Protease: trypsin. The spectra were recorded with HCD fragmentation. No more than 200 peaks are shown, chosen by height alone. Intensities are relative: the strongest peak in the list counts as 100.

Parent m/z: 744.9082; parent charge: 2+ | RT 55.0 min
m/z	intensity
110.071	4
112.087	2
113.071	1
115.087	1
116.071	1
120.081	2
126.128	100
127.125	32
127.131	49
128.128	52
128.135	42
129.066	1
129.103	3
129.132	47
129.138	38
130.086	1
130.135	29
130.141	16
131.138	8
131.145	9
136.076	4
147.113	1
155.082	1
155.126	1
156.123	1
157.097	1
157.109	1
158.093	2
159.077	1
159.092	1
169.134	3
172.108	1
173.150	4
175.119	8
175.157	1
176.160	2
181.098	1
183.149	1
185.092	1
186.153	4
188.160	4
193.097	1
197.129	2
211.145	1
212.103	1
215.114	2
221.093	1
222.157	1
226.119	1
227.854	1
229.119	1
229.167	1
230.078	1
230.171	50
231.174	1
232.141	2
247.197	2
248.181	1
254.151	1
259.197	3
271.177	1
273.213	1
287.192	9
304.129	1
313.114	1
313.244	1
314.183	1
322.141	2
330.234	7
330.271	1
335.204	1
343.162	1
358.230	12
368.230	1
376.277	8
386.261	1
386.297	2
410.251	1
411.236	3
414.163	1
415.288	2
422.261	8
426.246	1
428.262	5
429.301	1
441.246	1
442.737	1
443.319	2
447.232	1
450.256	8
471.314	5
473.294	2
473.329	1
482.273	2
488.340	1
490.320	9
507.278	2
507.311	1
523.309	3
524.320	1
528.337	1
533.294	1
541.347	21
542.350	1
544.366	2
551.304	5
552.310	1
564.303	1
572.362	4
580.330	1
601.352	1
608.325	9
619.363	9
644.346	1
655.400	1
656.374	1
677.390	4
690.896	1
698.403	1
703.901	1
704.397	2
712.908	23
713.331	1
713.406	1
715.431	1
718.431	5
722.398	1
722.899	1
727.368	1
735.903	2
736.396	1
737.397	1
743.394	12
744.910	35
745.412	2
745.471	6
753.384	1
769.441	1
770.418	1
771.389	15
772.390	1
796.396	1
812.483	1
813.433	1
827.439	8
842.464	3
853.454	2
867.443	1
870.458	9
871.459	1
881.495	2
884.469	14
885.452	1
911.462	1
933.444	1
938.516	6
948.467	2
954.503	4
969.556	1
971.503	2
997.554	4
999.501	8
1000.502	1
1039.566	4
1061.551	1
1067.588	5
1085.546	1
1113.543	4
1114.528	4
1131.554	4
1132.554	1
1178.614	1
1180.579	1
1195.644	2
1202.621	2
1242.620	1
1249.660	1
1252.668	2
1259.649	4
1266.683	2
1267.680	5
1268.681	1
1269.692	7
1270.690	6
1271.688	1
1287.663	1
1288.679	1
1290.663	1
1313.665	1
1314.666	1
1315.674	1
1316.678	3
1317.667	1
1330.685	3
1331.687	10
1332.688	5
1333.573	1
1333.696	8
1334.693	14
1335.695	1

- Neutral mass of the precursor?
  Taking the proton mass 1.00728 off the m/z and then multiplying by 2 gives 1487.802 Da.

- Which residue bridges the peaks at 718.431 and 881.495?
  The two peaks differ by 163.064; this matches tyrosine (Y), residue mass 163.063.

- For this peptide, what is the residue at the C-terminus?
  Lysine, symbol K.

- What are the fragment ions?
  126.128 is tag reporter, 128.128 is tag reporter, 230.171 is whole tag, 127.131 is tag reporter, 129.132 is tag reporter, 128.135 is tag reporter, 129.138 is tag reporter, 744.910 is precursor++, 127.125 is tag reporter, 130.135 is tag reporter, 130.141 is tag reporter, 771.389 is b(5), 743.394 is a(5), 287.192 is b(1), 870.458 is b(6), 619.363 is y(3), 490.320 is y(2), 608.325 is b(4), 131.145 is tag reporter, 422.261 is a(2), 450.256 is b(2), 131.138 is tag reporter, 999.501 is b(7), 376.277 is y(1), 938.516 is y(6), 718.431 is y(4), 551.304 is b(3), 136.076 is immonium Y, 1039.566 is y(7), 1113.543 is b(8), 842.464 is a(6), 523.309 is a(3), 259.197 is a(1), 745.412 is precursor++ isotope, 735.903 is precursor-H2O++, 971.503 is a(7), 1202.621 is y(8), 881.495 is y(5), 322.141 is internal YTG, 473.294 is y(2)-NH3, 736.396 is precursor-NH3++, 601.352 is y(3)-H2O, 231.174 is whole tag isotope, 1085.546 is a(8), 772.390 is b(5) isotope, 753.384 is b(5)-H2O, 580.330 is a(4), 533.294 is b(3)-H2O, 871.459 is b(6) isotope, 1000.502 is b(7) isotope, 552.310 is b(3) isotope, 304.129 is internal YTG-H2O, 343.162 is internal VEN

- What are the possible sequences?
  1. [+229.1629]-GYTGYVENK[+229.1629], high, 99%